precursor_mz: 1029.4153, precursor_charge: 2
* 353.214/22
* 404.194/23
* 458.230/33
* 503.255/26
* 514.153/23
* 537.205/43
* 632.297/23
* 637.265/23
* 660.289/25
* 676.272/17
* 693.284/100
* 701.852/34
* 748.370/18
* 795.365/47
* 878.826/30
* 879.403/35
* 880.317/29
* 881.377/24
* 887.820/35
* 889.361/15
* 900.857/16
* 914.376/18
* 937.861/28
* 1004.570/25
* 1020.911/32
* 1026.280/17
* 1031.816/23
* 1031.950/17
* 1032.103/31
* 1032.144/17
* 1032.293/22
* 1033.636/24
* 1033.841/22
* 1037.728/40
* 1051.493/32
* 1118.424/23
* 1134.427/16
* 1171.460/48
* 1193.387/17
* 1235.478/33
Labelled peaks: 537.205 is y4, 693.284 is y6 +GV, 1134.427 is y10, 1235.478 is y11 +T, 887.820 is y15++, 660.289 is b6, 1171.460 is b10, 676.272 is y6-NH3, 878.826 is y15-H2O++, 632.297 is a6, 1020.911 is precursor-NH3++
Hits:
  ALVC[+57.0215]SEYTC[+57.0215]SGHGVC[+57.0215]DSR (prob. 85%)
  anything else (prob. 15%)
Modifications: carbamidomethylation on C4, carbamidomethylation on C9 and carbamidomethylation on C15
Calculated monoisotopic mass: 2056.8401 Da
Precursor error: -11.7 ppm
Matched intensity: 36%
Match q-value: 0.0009
Specificity: one end was not made by the enzyme
Residues whose order the peaks leave open: A1-V3, C4-E6, C9-S10, G11-H12, G13-V14, C15-R18

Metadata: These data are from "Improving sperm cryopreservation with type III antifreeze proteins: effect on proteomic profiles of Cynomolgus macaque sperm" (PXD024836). Sample details: organism: Macaca fascicularis; material: sperm. Proteins were cut into peptides with trypsin. Instrument = timsTOF Pro.